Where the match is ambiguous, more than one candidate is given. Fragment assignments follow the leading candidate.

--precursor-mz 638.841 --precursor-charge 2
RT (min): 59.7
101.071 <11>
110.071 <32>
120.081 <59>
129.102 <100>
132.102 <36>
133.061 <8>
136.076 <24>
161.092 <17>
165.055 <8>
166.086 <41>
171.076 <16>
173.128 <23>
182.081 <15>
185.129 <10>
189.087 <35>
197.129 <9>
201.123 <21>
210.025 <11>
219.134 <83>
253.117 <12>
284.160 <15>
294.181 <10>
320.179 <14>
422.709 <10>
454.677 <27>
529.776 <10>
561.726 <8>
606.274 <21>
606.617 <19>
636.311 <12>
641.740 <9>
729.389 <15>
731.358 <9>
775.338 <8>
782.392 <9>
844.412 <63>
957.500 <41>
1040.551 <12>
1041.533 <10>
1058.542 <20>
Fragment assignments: y1 +L 132.102, y2 +S 219.134, y3 +T 320.179, b7 729.389, b8 +D 844.412, b8^2 422.709, b9 +I 957.500, b10 +T 1058.542, b10^2 529.776, y2-H2O 201.123, b10-NH3 1041.533
Top candidate: KSLNANTDITSL, probability 90%
Modifications: none
Elemental formula: C53H93N15O21
Protein's organism: Homo sapiens
Precursor neutral mass: 1275.667 Da
Order not fixed by the main ion series: K1-T7

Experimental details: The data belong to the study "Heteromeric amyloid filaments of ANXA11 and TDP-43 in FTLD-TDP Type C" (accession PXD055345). The sample is from Homo sapiens. Conditions of this sample: material: prefrontal cortex, sarkosyl-insoluble filament extract; clinical group: FTLD-TDP type C; extract: sarkosyl-insoluble, chymotrypsin digest; fraction: 2. The protease used was chymotrypsin. Note that the data were acquired on Q Exactive Plus with HCD fragmentation.